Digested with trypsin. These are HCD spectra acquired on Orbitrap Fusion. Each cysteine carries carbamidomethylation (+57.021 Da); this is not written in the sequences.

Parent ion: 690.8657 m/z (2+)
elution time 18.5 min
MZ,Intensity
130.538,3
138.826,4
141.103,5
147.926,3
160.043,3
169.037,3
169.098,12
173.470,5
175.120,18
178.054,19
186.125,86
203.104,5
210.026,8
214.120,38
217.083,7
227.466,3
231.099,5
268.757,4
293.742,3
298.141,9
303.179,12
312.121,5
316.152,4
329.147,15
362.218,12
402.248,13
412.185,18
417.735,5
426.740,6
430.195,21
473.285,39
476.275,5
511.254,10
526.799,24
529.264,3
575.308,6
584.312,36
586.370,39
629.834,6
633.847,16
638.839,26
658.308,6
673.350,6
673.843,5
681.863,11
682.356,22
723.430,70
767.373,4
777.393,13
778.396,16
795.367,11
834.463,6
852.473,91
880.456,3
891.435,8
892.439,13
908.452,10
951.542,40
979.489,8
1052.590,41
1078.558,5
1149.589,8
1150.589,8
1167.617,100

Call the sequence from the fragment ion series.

Taking the precursor at m/z 690.8657 with its charge of 2+, we get a neutral mass of 1379.717 Da.

y series from the C-terminal end, starting value H2O + H+ (19.018):
y1 175.120: +156.102 = R
y2 303.179: +128.059 = Q
y3 402.248: +99.069 = V
y4 473.285: +71.037 = A
y5 586.370: +113.085 = L/I
y6 723.430: +137.060 = H
y7 852.473: +129.043 = E
y8 951.542: +99.069 = V
y9 1052.590: +101.048 = T
y10 1167.617: +115.027 = D
End of the y ladder to MH+: 213.11 = a gap that could be G + R, or N + V

b ions in order from the N-terminus, measured from a proton (1.007):
b2 214.120: +213.113 = a gap that could be G + R, or N + V
b3 329.147: +115.027 = D
b4 430.195: +101.048 = T
b5 529.264: +99.069 = V
b6 658.308: +129.044 = E
b7 795.367: +137.059 = H
b8 908.452: +113.085 = L/I
b9 979.489: +71.037 = A
b10 1078.558: +99.069 = V
Beyond the last b ion, up to the whole peptide (MH+, less water): 284.16 = a gap that could be Q + R

The steps fix [213.113 Da]DTVEHLAVQR, where a mass stands for residues that they leave open. Any L could be I.

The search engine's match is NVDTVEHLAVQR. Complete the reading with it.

Gap 213.113 -> NV (213.111)
Its calculated mass is 1379.716 Da, and the precursor gives 1379.717.

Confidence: near certain
Assignments: 175.120 y1 | 303.179 y2 | 402.248 y3 | 473.285 y4 | 586.370 y5 | 723.430 y6 | 362.218 y6 2+ | 852.473 y7 | 426.740 y7 2+ | 951.542 y8 | 476.275 y8 2+ | 1052.590 y9 | 526.799 y9 2+ | 1167.617 y10 | 584.312 y10 2+ | 633.847 y11 2+ | 214.120 b2 | 329.147 b3 | 430.195 b4 | 529.264 b5 | 658.308 b6 | 795.367 b7 | 908.452 b8 | 979.489 b9 | 1078.558 b10 | 834.463 y7-H2O | 417.735 y7-H2O 2+ | 1150.589 y10-NH3 | 575.308 y10-H2O 2+ | 312.121 b3-NH3 | 412.185 b4-H2O | 511.254 b5-H2O | 186.125 a2 | 767.373 a7 | 880.456 a8 | 681.863 parent-H2O 2+ | 682.356 parent-NH3 2+ | 217.083 int. DT | 298.141 int. VDT-H2O | 316.152 int. VDT